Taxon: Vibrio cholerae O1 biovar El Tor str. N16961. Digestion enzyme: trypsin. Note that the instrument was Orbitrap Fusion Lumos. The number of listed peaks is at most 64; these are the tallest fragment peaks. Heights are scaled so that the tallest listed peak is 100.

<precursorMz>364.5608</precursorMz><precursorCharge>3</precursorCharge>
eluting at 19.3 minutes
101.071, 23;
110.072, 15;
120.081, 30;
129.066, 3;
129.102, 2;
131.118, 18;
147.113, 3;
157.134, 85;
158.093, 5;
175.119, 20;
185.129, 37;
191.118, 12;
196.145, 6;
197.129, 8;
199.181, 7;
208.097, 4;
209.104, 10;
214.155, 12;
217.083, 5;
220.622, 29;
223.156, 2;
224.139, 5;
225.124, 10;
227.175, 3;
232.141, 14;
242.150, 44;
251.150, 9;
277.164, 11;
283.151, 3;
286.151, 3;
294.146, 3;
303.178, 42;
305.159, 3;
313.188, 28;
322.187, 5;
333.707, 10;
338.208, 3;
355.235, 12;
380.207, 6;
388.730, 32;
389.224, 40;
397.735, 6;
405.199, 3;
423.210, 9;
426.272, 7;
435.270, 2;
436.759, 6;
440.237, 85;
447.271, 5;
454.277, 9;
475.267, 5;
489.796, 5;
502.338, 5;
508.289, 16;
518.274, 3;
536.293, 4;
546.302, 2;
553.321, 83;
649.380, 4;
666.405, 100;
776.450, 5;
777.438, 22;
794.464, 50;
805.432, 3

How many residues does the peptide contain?
It contains 10 residues.

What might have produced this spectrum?
IALQLLHAGR - near certain, 99%

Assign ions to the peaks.
101.07 Q immonium, 110.07 H immonium, 129.07 int AG, 157.13 a2, 158.09 y1-NH3, 175.12 y1, 185.13 b2, 199.18 int LL-CO, 209.10 int HA, 214.16 int LQ-CO, 220.62 y4++, 223.16 int LH-CO, 227.18 int LL, 232.14 y2, 242.15 int LQ, 251.15 int LH, 277.16 y5++, 286.15 y3-NH3, 303.18 y3, 313.19 int ALQ, 322.19 int LHA, 333.71 y6++, 355.24 int LQL, 389.22 y7-NH3++, 397.74 y7++, 423.21 y4-NH3, 426.27 b4, 435.27 int LLHA, 440.24 y4, 454.28 y8++, 489.80 y9++, 536.29 y5-NH3, 553.32 y5, 649.38 y6-NH3, 666.41 y6, 777.44 y7-NH3, 794.46 y7

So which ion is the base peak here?
The ion y6 gives the peak at m/z 666.405; it corresponds to the last 6 residues (LLHAGR), charge 1+.

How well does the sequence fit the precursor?
The computed m/z is 364.5610; the error is therefore -0.5 ppm.

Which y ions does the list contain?
y1, y2, y3, y4, y5, y6, y7, y8 and y9.

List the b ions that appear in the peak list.
b2 and b4.